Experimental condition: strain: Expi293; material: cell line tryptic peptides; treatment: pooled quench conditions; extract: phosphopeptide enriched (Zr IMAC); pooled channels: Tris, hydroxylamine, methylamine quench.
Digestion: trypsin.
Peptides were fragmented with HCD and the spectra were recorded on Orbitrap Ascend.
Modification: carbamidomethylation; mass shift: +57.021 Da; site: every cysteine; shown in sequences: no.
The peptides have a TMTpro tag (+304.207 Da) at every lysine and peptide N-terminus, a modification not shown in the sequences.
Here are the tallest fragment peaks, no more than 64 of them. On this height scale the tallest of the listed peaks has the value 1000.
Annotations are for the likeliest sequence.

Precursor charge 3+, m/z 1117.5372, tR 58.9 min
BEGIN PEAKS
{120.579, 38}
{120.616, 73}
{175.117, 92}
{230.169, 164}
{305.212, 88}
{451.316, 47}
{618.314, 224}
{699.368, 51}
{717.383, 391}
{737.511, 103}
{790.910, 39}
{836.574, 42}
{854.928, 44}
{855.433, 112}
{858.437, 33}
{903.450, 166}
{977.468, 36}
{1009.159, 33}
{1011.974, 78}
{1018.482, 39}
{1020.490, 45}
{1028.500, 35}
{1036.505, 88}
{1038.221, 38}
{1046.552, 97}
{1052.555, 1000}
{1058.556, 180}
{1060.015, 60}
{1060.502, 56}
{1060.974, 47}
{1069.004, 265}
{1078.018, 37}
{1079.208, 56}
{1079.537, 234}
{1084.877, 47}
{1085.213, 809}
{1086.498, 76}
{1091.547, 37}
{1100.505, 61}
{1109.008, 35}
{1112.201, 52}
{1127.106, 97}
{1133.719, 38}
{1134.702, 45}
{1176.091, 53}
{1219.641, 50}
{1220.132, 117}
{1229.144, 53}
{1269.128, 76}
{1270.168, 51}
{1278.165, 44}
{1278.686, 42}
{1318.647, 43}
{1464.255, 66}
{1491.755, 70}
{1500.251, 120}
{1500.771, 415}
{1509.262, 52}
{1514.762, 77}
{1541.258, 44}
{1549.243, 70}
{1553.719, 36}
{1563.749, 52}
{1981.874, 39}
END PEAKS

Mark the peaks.
y1 +R (175.117) | y6 (618.314) | y7 +V (717.383) | y9 +AD (903.450) | y10 +D (1018.482) | y13 2+ +EEK (854.928) | b1 +K (737.511) | b2 +V (836.574) | y7-H2O (699.368) | b5-H3PO4 (1133.719) | precursor-H3PO4 3+ (1084.877) | tag ion (305.212)

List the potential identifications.
1) KVLS[Phospho]DS[Phospho]EDEEKDADVPGTSTR (0.99)

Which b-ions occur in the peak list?
b1 and b2.

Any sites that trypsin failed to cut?
The enzyme failed to cut after K1 and K11, giving a count of 2.